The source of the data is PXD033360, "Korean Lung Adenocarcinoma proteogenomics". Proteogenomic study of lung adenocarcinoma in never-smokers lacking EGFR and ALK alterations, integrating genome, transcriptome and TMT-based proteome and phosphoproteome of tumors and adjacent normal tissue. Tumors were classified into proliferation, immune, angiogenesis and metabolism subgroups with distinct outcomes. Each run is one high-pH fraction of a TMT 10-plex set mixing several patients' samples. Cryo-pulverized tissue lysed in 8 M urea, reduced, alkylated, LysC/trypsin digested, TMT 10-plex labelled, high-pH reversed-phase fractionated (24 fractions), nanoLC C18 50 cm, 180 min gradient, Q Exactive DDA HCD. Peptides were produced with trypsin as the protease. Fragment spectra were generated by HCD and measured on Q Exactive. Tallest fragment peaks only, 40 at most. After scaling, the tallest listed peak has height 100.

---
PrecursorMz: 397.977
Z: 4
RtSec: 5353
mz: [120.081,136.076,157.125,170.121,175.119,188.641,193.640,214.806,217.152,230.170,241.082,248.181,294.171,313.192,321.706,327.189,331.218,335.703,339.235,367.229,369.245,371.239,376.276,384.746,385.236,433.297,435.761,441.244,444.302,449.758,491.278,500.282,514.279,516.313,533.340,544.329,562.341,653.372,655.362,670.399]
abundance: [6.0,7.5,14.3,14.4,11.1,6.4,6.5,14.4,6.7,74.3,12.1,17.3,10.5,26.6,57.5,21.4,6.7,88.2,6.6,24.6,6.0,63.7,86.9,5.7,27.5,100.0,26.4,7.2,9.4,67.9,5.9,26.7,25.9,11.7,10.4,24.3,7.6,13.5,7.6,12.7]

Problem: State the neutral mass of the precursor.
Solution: 1587.879 Da, calculated as (m/z − 1.00728) × 4.

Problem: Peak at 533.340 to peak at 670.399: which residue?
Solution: A gap of 137.059 fits histidine (H), residue mass 137.059.

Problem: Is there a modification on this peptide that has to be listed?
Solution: Yes, it bears a TMT 6/10/11-plex tag on the N-terminus and a TMT 6/10/11-plex tag on K9.

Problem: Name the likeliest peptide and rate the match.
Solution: (tmt)-RFHVEEEGK(tmt)
Confidence: 99%

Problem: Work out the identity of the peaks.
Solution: 120.081 imm. F; 188.641 y1++; 193.640 b1++; 217.152 y2++; 230.170 whole tag; 327.189 b3-NH3++; 335.703 b3++; 376.276 y1; 385.236 b4++; 433.297 y2; 441.244 b5-NH3++; 449.758 b5++; 514.279 b6++; 516.313 b2-NH3; 533.340 b2; 544.329 y3-H2O; 562.341 y3; 653.372 b3-NH3; 670.399 b3

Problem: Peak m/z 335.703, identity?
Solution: For m/z 335.703, the assignment is b3++: the first 3 residues (RFH), charge 2+.